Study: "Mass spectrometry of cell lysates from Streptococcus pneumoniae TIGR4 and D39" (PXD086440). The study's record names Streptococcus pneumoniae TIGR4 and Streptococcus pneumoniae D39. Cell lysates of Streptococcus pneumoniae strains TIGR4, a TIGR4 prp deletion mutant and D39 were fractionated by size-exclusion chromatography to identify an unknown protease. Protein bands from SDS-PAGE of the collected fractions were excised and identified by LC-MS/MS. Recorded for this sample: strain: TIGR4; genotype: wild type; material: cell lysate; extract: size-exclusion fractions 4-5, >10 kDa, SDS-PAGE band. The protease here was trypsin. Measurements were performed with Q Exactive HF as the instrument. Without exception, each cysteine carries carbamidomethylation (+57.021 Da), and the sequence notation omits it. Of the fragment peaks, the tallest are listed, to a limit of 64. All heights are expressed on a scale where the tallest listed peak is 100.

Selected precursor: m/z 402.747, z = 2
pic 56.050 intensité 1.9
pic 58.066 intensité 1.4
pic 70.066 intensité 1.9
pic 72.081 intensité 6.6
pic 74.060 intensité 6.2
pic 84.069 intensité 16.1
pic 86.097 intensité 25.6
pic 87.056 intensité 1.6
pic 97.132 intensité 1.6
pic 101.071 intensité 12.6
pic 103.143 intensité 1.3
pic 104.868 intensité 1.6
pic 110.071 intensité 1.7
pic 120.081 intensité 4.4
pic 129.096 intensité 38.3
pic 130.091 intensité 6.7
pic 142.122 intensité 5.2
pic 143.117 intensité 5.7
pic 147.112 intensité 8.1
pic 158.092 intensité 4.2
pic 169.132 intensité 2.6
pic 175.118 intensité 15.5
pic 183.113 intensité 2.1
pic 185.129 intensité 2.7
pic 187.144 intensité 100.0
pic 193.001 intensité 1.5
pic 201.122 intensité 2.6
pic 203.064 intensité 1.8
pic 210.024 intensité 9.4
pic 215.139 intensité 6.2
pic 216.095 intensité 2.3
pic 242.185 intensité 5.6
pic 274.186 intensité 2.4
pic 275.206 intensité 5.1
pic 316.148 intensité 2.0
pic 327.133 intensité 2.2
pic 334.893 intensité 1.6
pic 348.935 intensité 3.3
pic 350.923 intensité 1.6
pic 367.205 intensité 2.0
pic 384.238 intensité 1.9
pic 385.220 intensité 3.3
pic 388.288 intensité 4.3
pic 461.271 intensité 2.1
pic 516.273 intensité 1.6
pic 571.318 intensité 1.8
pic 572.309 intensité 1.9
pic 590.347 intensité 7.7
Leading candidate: TISDLKK (favoured)
Precursor neutral mass: 803.479 Da
Explained peaks: 147.112 y1 +K | 275.206 y2 +K | 388.288 y3 +L | 590.347 y5 +SD | 215.139 b2 +TI | 74.060 a1 | 187.144 a2 | 183.113 internal IS-H2O | 201.122 internal IS | 203.064 internal SD | 242.185 internal LK | 316.148 internal ISD | 86.097 immonium L/I